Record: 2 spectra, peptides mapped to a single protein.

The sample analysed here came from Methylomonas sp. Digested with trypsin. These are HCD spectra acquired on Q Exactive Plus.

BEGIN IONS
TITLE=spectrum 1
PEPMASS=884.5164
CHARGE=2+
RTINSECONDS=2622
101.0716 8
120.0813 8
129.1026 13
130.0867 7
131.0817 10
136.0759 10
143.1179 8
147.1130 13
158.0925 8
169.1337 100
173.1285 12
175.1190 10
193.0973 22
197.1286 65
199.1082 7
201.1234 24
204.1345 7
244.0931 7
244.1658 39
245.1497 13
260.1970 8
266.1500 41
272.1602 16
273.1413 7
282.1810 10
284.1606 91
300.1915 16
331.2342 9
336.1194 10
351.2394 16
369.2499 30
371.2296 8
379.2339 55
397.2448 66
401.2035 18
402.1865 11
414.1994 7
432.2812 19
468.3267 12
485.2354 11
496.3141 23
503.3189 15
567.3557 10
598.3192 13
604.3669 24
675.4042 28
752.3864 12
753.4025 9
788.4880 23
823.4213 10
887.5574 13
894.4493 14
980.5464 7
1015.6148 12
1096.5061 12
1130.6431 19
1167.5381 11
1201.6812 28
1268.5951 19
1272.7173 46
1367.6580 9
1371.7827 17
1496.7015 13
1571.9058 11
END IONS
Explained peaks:
ion	m/z
y1 +K	147.11
y2 +L	260.20
y3 +A	331.23
y4 +T	432.28
y5 +A	503.32
y6 +T	604.37
y7 +A	675.40
y8 +I	788.49
y9 +V	887.56
y10 +Q	1015.61
y11 +D	1130.64
y12 +A	1201.68
y13 +A	1272.72
y14 +V	1371.78
y16 +SL	1571.91
b2 +PV	197.13
b3 +S	284.16
b4 +L	397.24
b5 +V	496.31
b6 +A	567.36
b10	980.55
y1-H2O	129.10
y1-NH3	130.09
b3-H2O	266.15
b4-H2O	379.23
a2	169.13
a4	369.25
internal SL-CO	173.13
internal SL	201.12
internal DQ	244.09
internal VSL-H2O	282.18
internal VSL	300.19
internal SLVA	371.23
internal ADQV	414.20
imm(Q)	101.07
Proposed peptides: {"PVSLVAADQVIATATALK": "99%"}

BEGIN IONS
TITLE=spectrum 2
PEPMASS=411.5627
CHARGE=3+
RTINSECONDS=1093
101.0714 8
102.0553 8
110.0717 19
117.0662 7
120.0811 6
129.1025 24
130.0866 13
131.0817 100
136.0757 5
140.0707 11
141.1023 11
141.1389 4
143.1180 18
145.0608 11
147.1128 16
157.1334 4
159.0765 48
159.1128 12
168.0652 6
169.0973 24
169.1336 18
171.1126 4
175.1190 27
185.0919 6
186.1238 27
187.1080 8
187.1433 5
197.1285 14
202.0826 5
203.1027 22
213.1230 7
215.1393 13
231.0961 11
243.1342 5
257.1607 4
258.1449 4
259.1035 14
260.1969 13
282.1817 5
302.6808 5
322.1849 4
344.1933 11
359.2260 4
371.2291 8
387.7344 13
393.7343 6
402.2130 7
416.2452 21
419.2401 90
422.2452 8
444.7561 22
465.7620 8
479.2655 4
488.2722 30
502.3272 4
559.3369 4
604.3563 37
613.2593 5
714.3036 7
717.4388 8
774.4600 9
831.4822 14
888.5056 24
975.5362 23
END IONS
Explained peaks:
ion	m/z
y1 +R	175.12
y2 +F	322.18
y3 +P	419.24
y4 +K(cam)	604.36
y4 2+	302.68
y5 +L	717.44
y5 2+	359.23
y6 +G	774.46
y6 2+	387.73
y7 +G	831.48
y7 2+	416.25
y8 +G	888.51
y8 2+	444.76
y9 +S	975.54
y9 2+	488.27
b2 +SA	159.08
b3 +V	258.14
y3-NH3	402.21
y9-H2O 2+	479.27
a2	131.08
internal SG-CO	117.07
internal AV-CO	143.12
internal SG	145.06
internal VS-CO	159.11
internal VS-H2O	169.10
internal AV	171.11
internal VS	187.11
internal SGG	202.08
internal SGGG	259.10
imm(F)	120.08
Proposed peptides: {"SAVSGGGLK(cam)PFR": "90%"}

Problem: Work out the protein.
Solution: Large ribosomal subunit protein uL4 (rplD, A0A177N287, Methylomonas koyamae).

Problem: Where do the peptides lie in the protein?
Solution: SAVSGGGLKPFR (55-66), PVSLVAADQVIATATALK (182-199).

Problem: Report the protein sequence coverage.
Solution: 15% of the sequence (30 out of 206 residues).